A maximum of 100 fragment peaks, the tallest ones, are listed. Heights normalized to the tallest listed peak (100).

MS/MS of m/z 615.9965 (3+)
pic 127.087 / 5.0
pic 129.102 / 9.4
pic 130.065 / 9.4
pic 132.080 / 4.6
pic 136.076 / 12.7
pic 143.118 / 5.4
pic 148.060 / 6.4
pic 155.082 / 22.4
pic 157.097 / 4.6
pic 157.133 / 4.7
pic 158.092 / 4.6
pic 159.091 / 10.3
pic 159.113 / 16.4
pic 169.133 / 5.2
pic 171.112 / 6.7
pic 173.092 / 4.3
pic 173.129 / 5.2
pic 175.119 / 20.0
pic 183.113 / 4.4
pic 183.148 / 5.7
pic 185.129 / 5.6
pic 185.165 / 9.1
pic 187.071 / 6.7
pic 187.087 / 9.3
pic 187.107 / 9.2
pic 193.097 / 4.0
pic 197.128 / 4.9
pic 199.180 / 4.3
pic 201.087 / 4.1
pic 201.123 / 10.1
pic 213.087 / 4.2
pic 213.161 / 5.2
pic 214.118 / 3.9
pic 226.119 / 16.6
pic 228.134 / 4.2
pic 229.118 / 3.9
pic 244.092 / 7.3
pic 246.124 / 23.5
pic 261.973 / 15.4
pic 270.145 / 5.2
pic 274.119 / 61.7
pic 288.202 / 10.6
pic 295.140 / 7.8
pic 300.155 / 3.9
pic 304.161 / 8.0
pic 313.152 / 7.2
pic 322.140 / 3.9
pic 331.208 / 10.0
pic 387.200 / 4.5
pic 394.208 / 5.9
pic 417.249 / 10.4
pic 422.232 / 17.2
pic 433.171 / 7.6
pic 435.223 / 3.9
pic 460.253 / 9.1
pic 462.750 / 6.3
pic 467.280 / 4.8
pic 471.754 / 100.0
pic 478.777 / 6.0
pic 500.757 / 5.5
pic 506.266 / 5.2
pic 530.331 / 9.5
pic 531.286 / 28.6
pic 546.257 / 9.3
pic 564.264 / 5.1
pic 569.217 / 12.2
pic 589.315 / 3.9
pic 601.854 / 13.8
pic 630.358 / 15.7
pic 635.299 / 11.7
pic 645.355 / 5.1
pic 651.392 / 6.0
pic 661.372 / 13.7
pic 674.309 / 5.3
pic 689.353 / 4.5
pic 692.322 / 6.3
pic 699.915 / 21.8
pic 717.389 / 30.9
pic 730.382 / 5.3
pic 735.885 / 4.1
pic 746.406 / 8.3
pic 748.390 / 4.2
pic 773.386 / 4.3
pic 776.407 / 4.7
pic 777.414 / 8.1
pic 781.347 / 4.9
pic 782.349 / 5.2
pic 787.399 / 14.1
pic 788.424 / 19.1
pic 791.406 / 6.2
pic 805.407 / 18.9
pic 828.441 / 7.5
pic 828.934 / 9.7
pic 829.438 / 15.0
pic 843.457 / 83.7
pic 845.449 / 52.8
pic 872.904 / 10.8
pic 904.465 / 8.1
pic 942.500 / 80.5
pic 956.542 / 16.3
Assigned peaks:
* 471.754 = y10^2
* 942.500 = y10
* 845.449 = y9
* 717.389 = y7
* 531.286 = y5
* 175.119 = y1
* 788.424 = y8
* 805.407 = b7
* 226.119 = int. PGA
* 630.358 = y6
* 787.399 = b7-18
* 136.076 = Imm-Y
* 635.299 = b5
* 331.208 = y3
* 546.257 = b4-18
* 460.253 = y4
* 904.465 = b8
* 777.414 = a7
* 433.171 = b3-18
* 313.152 = int. PGAS
* 187.071 = b1
* 462.750 = y10-18^2
* 730.382 = b6-18
* 564.264 = b4
* 158.092 = y1-17
* 748.390 = b6
* 300.155 = int. VAE
Peptide: [Carbamidomethyl]-ETYLALGVPGASVAEGVR (65%)
Observed mass: 1844.968 Da

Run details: Proteins extracted in 2% SDC with sonication, reduced, alkylated and digested twice with trypsin, desalted on C18 tips; label-free reverse-phase nanoLC (180 min gradient) on a Q Exactive Plus, positive mode, top-10 HCD. Sample conditions: organism: Synechococcus; treatment: cyanophage infection. Proteolysis was carried out with trypsin. The fragmentation method was HCD.